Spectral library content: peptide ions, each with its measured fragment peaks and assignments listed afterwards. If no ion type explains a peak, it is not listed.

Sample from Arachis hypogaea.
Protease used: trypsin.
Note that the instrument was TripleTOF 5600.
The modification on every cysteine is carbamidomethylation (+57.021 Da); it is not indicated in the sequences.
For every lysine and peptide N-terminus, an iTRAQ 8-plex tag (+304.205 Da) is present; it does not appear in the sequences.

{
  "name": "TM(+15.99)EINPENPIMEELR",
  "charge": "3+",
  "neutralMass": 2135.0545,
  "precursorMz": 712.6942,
  "mz": [887.473, 682.333, 1001.499, 677.335, 909.474, 227.105, 288.208, 175.121, 1227.596, 845.469, 406.259, 553.293, 183.150, 259.095, 417.247, 199.110, 211.146, 654.331, 795.430],
  "intensity": [100, 73, 51, 46, 42, 42, 39, 35, 33, 33, 32, 29, 29, 19, 19, 19, 17, 16, 14],
  "ann": ["y7", "b3", "y8", "y5", "b5", "int(PE)", "y2", "y1", "y10", "b5-CH4SO", "b1", "b2", "int(PI-CO)", "int(EE)", "y3", "int(PE-CO)", "int(PI)", "a3", "b4"]
}
Posterior probability: 99%

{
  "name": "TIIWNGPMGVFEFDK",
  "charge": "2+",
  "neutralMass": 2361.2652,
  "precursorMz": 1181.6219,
  "mz": [519.339, 632.423, 406.257, 305.211, 1373.746, 1430.716, 491.348, 713.397, 566.334],
  "intensity": [100, 69, 67, 36, 30, 24, 21, 21, 20],
  "ann": ["b2", "b3", "b1", "whole tag", "b10", "y10", "a2", "y3", "y2"]
}
Posterior probability: 90%